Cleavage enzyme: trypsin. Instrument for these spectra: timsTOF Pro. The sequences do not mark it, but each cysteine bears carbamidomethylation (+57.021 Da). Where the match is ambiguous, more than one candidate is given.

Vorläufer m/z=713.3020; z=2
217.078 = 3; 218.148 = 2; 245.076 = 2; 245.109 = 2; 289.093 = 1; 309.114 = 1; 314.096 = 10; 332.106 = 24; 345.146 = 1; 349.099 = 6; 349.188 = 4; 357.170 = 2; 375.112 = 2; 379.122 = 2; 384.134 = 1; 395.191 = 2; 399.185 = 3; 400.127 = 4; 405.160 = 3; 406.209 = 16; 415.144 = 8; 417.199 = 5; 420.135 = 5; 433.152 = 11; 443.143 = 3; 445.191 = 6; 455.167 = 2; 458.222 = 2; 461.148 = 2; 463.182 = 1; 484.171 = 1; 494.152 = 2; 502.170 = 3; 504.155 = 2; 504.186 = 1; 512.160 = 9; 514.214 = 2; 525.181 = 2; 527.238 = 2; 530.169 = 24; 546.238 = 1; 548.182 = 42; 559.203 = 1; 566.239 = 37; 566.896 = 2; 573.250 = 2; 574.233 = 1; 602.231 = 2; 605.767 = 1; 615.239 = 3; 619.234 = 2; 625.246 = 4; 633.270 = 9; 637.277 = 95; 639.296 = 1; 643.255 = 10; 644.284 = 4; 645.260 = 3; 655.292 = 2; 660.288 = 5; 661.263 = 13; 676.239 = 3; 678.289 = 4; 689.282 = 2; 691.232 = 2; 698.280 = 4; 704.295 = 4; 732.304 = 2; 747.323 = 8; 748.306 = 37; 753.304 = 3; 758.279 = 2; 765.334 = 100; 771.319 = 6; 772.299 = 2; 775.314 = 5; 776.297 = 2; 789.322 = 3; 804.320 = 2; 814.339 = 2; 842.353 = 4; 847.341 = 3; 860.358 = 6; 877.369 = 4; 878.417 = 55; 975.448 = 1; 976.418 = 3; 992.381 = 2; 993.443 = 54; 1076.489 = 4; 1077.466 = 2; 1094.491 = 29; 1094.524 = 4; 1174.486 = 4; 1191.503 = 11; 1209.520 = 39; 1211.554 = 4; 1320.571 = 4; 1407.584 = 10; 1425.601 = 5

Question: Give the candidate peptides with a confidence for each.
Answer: {"SEDTDIQACGMAK": 0.99}

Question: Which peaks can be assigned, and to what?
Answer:
b2	217.078
y2	218.148
int(ED)	245.076
int(ACG)	289.093
b3-18	314.096
b3	332.106
int(CGM)	349.099
y3	349.188
a4	405.160
y4	406.209
b4-18	415.144
int(ACGM)	420.135
b4	433.152
int(DTDI)	445.191
int(TDIQ)	458.222
int(EDTD)	461.148
b5-18	530.169
b5	548.182
y5	566.239
a6	633.270
y6	637.277
b6-18	643.255
b6	661.263
p-18(2+)	704.295
y7-17	748.306
y7	765.334
b7-17	772.299
b7	789.322
b8-18	842.353
b8	860.358
y8	878.417
y9-17	976.418
y9	993.443
y10-18	1076.489
y10-17	1077.466
y10	1094.491
y11-18	1191.503
y11	1209.520

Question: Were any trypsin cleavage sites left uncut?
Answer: Missed sites: 0.

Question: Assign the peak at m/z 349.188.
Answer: At m/z 349.188: y3, corresponding to the last 3 residues (MAK), charge 1+.